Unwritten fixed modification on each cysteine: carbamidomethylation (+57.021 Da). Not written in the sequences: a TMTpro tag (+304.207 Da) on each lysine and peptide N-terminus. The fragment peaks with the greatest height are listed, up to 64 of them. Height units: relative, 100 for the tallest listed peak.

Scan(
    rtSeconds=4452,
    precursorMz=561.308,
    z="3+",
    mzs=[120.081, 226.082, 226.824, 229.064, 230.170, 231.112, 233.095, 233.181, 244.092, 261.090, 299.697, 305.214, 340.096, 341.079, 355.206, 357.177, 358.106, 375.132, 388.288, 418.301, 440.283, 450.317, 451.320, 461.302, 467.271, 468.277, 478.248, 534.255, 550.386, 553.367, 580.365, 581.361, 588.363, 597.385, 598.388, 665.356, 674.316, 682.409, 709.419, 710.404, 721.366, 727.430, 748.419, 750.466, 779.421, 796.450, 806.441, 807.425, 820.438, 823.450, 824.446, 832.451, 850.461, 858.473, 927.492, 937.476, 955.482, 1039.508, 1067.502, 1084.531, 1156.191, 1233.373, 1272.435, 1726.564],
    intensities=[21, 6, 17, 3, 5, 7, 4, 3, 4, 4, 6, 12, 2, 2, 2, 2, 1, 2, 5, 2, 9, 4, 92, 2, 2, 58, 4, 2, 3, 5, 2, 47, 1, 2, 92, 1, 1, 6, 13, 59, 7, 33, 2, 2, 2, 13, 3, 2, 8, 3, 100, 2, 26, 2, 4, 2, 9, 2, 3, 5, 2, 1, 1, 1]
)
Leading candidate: YLENMEFK
Match confidence: 99%
Modified residues: only the fixed ones; Formula: C65[13C]14H122N12[15N]4O21S; Share of listed intensity explained: 83%; Cleavages seen: 7 of 7; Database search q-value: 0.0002; Stretches of unproven order: none
Peak assignments: 120.081 immonium F, 226.082 int(EN-H2O), 233.095 int(ME-CO), 244.092 int(EN), 261.090 int(ME), 299.697 y2^2+, 305.214 cleaved tag, 357.177 int(LEN), 375.132 int(ENM), 440.283 a1, 451.320 y1, 468.277 b1, 478.248 y5-NH3^2+, 553.367 a2, 581.361 b2, 598.388 y2, 682.409 a3, 709.419 y3-H2O, 710.404 b3, 727.430 y3, 796.450 a4, 806.441 b4-H2O, 807.425 b4-NH3, 824.446 b4, 858.473 y4, 927.492 a5, 937.476 b5-H2O, 955.482 b5, 1067.502 b6-NH3, 1084.531 b6

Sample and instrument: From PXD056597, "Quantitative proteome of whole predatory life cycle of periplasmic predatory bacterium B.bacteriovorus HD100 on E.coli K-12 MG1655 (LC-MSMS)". Taxon: Bdellovibrio bacteriovorus HD100. Sample conditions: strain: HD100 and K-12 MG1655; material: cell pellet; genotype: wild type; medium: Ca/HEPES buffer. Peptides were produced with trypsin as the protease. Spectrometer: Orbitrap Fusion Lumos.